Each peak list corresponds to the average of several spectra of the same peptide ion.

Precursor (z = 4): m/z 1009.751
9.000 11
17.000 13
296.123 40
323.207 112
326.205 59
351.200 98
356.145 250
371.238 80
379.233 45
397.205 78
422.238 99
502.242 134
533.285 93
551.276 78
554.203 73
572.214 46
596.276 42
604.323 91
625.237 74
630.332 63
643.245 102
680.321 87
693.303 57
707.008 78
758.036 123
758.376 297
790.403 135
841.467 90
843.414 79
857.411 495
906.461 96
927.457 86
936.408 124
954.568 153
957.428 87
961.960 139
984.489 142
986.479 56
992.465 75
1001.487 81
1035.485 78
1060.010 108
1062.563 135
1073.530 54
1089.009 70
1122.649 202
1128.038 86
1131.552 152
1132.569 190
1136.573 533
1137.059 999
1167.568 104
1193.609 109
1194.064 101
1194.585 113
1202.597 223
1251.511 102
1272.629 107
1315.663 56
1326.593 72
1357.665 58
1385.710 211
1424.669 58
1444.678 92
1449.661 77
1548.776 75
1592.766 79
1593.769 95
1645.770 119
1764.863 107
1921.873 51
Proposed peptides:
1) ESPEEAPAPLKPWFAIPGPVAEEYN(deam)IAFGHWASLEGK (prob. 0.90)
Intensity explained: 49% | Bond coverage: 15 of 36
Interpreted peaks: 296.123 b3-H2O, 351.200 PGPV internal, 356.145 PEE internal, 379.233 PAPL internal, 397.205 PVAE internal, 422.238 PGPVA internal, 502.242 PWFA internal, 533.285 y5, 551.276 PGPVAE internal, 554.203 b5-H2O, 572.214 b5, 604.323 y6, 625.237 b6-H2O, 643.245 b6, 707.008 y19+++, 758.376 y21+++, 790.403 y7, 927.457 y8, 961.960 y17++, 984.489 y9, 1060.010 y19++, 1128.038 y21-H2O++, 1131.552 y10, 1132.569 b11-NH3, 1137.059 y21++, 1193.609 y22++, 1202.597 y11, 1315.663 y12, 1444.678 b27-NH3++, 1593.769 y14

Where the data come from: The analysed material came from Escherichia coli. Fragmented using HCD.